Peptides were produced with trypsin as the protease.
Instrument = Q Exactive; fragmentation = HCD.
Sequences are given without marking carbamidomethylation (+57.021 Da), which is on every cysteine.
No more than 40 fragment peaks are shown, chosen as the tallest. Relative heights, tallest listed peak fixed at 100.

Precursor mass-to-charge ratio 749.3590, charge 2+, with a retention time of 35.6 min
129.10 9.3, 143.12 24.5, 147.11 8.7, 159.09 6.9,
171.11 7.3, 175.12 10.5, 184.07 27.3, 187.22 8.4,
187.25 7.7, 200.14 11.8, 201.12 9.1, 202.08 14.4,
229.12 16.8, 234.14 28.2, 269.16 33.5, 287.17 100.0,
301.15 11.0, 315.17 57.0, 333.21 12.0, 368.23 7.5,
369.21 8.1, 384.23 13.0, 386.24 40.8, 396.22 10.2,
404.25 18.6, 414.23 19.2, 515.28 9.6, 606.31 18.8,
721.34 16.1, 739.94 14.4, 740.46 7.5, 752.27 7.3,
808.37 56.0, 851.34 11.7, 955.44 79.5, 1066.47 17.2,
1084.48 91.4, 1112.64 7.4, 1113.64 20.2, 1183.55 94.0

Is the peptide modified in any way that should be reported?
No modifications to list.

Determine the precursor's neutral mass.
First m/z − 1.00728, then × 2: 1496.703 Da.

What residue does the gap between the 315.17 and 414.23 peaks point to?
Difference 99.06, in line with valine (V) (residue mass 99.07).

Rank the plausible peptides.
GSGIVEFSDSDAVSK
How sure: confident

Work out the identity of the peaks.
129.10 is y1-H2O, 143.12 is internal GI-CO, 147.11 is y1, 171.11 is internal GI, 184.07 is b3-H2O, 201.12 is internal VE-CO, 202.08 is b3, 229.12 is internal VE, 234.14 is y2, 287.17 is a4, 315.17 is b4, 333.21 is y3, 386.24 is y4-H2O, 396.22 is b5-H2O, 404.25 is y4, 414.23 is b5, 606.31 is y6, 721.34 is y7, 808.37 is y8, 955.44 is y9, 1066.47 is y10-H2O, 1084.48 is y10, 1183.55 is y11

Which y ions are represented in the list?
y1, y2, y3, y4, y6, y7, y8, y9, y10 and y11.

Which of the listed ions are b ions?
b3, b4 and b5.

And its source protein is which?
RRM domain-containing protein (PSYICH_LOCUS10482, A0A9P0D3M1), residues 92 to 106.

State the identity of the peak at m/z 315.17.
m/z: 315.17 | Ion: b4 | Description: the first 4 residues (GSGI), charge 1+